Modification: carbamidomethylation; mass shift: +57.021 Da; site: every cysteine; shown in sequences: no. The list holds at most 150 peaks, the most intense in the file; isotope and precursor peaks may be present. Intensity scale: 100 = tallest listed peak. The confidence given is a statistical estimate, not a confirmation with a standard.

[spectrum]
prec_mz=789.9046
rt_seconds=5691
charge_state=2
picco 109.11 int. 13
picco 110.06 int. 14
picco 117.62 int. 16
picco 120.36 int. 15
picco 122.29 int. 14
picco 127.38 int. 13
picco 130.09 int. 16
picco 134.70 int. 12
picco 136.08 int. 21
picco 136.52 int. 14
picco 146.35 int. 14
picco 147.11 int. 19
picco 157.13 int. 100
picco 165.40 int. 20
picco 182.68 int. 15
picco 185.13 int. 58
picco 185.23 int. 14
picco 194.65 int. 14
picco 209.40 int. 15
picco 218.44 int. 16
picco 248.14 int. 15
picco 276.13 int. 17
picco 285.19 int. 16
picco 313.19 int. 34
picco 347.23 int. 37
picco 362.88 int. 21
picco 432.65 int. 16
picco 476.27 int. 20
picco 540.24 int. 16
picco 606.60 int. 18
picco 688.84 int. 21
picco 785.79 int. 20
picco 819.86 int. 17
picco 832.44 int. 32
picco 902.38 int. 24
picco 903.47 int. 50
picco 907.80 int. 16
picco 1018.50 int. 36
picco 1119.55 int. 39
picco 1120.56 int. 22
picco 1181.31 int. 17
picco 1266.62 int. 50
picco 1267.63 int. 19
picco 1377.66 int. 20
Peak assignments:
147.11 → y1
347.23 → y3
476.27 → y4
832.44 → y7
903.47 → y8
1018.50 → y9
1119.55 → y10
1266.62 → y11
185.13 → b2
313.19 → b3
130.09 → y1-NH3
1377.66 → y12-NH3
688.84 → y12-H2O++
157.13 → a2
285.19 → a3
248.14 → int. QF-CO
276.13 → int. QF
1120.56 → y10 iso1
1267.63 → y11 iso1
Leading candidate: AIQFTDADQLESLK
Reliability: near certain, 99%
Formula: C69H111N17O25
Mass error: +0.6 ppm
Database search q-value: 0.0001
From protein: COP9 signalosome complex subunit 4 (COPS4, A0A671WMK1)
Taxon: Sparus aurata
Neutral mass: 1577.795 Da

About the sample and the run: The material is from Sparus aurata. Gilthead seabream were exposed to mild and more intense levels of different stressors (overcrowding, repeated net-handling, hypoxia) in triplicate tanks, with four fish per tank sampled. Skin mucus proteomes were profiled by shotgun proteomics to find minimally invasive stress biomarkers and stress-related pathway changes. The digestion used trypsin. Spectra from Q Exactive.